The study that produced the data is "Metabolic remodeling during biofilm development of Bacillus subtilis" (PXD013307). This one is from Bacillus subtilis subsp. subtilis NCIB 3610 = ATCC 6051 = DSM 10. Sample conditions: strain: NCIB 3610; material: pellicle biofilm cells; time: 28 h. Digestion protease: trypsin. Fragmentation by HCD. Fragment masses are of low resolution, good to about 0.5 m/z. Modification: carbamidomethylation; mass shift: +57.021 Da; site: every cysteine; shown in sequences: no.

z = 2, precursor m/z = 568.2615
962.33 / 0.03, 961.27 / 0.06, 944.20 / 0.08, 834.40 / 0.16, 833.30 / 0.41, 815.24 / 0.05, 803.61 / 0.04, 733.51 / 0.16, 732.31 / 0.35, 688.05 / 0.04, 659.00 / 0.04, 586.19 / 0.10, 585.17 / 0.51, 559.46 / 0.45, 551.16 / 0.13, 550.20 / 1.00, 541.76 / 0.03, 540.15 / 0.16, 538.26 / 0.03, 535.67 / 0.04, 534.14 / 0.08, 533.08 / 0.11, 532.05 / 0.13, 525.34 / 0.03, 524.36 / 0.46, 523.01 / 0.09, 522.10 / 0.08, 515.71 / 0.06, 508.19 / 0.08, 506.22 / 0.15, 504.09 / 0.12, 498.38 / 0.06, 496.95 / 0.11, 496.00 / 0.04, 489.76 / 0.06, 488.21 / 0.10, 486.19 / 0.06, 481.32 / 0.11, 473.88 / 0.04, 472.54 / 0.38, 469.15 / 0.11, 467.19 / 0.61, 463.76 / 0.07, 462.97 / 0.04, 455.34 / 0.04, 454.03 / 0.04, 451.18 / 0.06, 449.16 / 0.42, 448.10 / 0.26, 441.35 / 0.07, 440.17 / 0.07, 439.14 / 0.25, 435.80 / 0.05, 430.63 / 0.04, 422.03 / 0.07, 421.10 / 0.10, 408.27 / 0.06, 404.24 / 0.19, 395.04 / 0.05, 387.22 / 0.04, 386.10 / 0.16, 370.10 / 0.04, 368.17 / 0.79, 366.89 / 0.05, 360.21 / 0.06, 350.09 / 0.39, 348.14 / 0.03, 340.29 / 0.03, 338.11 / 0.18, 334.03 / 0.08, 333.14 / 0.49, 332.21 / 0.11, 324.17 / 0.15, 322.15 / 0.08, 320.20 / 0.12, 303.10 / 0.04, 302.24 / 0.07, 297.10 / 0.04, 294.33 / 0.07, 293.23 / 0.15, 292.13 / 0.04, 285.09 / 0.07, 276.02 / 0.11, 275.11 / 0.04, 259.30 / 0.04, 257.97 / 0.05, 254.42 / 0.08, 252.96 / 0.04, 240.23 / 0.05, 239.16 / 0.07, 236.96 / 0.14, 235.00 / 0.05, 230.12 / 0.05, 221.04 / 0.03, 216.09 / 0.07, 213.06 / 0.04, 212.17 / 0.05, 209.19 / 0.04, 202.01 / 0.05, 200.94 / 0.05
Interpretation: SSQTFHDGTR
Match confidence: 99%
Mods: none
Formula: C46H70N16O18
Calculated mass: 1134.5054 Da
Error: +2.7 ppm
Explained intensity: 29%
Bonds covered: 6 of 9
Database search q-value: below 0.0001
Protein match: N-formyl-4-amino-5-aminomethyl-2-methylpyrimidine deformylase (ylmB, O31724)
Species: Bacillus subtilis
Observed mass: 1134.508 Da
Order taken from the database: S1-Q3, T9-R10
Annotated peaks: y2 276.02, y3 333.14, y4 448.10, y5 585.17, y5^2 293.23, y6 732.31, y7 833.30, b4 404.24, b3-H2O 285.09, b4-H2O 386.10, a3 275.11, y8^2 or b9^2 481.32, parent-H2O^2 559.46, b4-H2O+i 387.22, y5+i 586.19, y6+i 733.51, y7+i 834.40